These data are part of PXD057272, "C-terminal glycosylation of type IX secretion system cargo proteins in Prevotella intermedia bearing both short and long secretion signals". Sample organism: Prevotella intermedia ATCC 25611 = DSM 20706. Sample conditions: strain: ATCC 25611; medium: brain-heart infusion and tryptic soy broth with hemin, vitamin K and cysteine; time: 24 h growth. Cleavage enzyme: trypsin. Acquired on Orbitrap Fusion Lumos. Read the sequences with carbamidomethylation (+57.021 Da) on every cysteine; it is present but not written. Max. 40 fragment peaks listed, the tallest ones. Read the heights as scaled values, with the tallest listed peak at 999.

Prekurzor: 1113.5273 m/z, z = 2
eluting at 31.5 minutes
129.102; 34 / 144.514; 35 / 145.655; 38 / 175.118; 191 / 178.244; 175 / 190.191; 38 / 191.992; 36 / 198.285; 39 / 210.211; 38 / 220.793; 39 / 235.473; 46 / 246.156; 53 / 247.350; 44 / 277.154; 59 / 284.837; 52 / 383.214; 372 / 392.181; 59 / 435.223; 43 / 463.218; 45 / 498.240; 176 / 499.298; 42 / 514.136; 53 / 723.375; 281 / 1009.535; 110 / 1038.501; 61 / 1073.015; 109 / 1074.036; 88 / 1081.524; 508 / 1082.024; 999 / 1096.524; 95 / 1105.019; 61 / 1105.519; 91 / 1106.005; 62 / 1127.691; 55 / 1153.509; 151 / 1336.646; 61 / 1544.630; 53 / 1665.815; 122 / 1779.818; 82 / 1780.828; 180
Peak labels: y1 +R at 175.118, y2 +A at 246.156, y3 +H at 383.214, y4 +D at 498.240, y9 at 1009.535, b2 +LY at 277.154, y12-CH4SO at 1336.646, b9-CH4SO at 1153.509, prec-CH4SO++ at 1081.524, prec-NH3++ at 1105.019, prec-CH4SO++ 13C at 1082.024, prec-NH3++ 13C at 1105.519
Top candidate: LYTRYEM[Oxidation]EDVVVVDDHAR (confidence 90%)
Molecular formula: C96H148N26O33S
Theoretical neutral mass: 2225.0423 Da
Error: -1.0 ppm
Bond coverage: 6 of 17
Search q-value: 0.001
Protein: succinate dehydrogenase (sdhA, A0A0S3UKA6)
Position in protein: 187-204
Organism: Prevotella intermedia